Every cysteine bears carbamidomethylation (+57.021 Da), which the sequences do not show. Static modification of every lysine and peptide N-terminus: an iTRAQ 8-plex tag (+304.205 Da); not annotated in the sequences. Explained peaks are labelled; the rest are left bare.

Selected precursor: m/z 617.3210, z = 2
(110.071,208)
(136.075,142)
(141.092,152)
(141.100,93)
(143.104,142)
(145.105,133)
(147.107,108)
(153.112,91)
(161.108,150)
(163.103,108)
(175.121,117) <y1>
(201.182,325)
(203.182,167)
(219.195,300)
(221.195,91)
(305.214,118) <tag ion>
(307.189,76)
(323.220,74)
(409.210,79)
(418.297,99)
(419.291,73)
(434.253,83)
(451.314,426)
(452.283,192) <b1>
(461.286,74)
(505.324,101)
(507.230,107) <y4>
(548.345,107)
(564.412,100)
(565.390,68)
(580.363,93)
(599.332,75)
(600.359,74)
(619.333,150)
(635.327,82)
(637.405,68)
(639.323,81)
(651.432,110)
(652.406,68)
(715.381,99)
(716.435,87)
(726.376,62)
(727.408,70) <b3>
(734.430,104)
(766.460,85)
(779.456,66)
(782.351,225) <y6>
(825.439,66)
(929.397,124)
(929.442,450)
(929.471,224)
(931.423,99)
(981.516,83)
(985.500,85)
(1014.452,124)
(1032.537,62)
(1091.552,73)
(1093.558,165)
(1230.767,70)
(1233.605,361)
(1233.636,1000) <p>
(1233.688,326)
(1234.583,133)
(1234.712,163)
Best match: FFQSNMR [80%]
Neutral mass: 1232.627 Da

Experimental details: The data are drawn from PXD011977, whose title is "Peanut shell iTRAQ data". Origin (species): Arachis hypogaea. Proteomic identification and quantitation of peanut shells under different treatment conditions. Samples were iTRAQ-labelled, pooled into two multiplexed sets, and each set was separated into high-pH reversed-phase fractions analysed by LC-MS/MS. The sample: run type: fraction series; material: shell; extract: high-pH reversed-phase peptide fraction; itraq channels: mixed treatment conditions. The peptides come from proteins digested with trypsin. Instrument | TripleTOF 5600.